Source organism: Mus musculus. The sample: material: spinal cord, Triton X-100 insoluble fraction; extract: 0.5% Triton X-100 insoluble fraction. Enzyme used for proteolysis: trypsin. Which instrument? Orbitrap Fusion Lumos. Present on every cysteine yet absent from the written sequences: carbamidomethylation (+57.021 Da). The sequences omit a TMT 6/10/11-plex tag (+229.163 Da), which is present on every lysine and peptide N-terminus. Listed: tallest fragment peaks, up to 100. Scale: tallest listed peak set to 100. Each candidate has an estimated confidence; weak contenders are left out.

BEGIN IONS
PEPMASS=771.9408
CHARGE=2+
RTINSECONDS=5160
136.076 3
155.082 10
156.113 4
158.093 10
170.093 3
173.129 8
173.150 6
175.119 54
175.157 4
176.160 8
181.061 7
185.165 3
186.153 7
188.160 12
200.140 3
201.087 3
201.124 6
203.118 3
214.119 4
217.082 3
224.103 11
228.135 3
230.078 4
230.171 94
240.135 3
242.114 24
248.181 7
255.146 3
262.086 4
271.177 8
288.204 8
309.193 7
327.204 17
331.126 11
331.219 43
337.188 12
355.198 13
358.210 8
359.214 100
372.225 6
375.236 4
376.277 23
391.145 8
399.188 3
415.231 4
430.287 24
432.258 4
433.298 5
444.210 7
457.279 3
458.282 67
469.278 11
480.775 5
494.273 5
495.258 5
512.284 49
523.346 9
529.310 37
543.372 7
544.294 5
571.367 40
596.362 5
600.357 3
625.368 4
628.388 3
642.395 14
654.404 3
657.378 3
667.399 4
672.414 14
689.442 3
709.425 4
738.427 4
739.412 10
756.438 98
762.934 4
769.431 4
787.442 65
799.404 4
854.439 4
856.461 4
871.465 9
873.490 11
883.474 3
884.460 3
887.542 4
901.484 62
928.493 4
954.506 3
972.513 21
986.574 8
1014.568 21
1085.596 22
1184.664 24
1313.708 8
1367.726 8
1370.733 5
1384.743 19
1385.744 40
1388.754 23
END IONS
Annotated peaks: 175.119 (y_1 +R), 288.204 (y_2 +I), 375.236 (y_3 +S), 432.258 (y_4 +G), 529.310 (y_5 +P), 642.395 (y_6 +L), 756.438 (y_7 +N), 871.465 (y_8 +D), 972.513 (y_9 +T), 1085.596 (y_10 +I), 1184.664 (y_11 +V), 359.214 (b_1 +E), 458.282 (b_2 +V), 571.367 (b_3 +I), 672.414 (b_4 +T), 787.442 (b_5 +D), 901.484 (b_6 +N), 1014.568 (b_7 +L), 158.093 (y_1-NH3), 271.177 (y_2-NH3), 358.210 (y_3-NH3), 415.231 (y_4-NH3), 512.284 (y_5-NH3), 625.368 (y_6-NH3), 738.427 (y_7-H2O), 739.412 (y_7-NH3), 854.439 (y_8-NH3), 954.506 (y_9-H2O), 654.404 (b_4-H2O), 769.431 (b_5-H2O), 883.474 (b_6-H2O), 884.460 (b_6-NH3), 331.219 (a_1), 430.287 (a_2), 543.372 (a_3), 873.490 (a_6), 986.574 (a_7), 762.934 (precursor-H2O^2+), 155.082 (internal PG), 173.129 (internal SI-CO), 200.140 (internal NL-CO), 201.124 (internal SI), 217.082 (internal TD), 224.103 (internal PGS-H2O), 228.135 (internal NL), 230.078 (internal DN), 242.114 (internal PGS), 331.126 (internal TDN), 355.198 (internal LPGS), 444.210 (internal ITDN), 230.171 (cleaved tag)
Leading candidate: EVITDNLPGSIR (near certain, 99%)
Precursor error: +3.5 ppm; Matched intensity: 75%; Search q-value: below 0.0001; Source protein: Vesicular inhibitory amino acid transporter (Slc32a1, O35633); Residues: 368-379; Precursor neutral mass: 1541.867 Da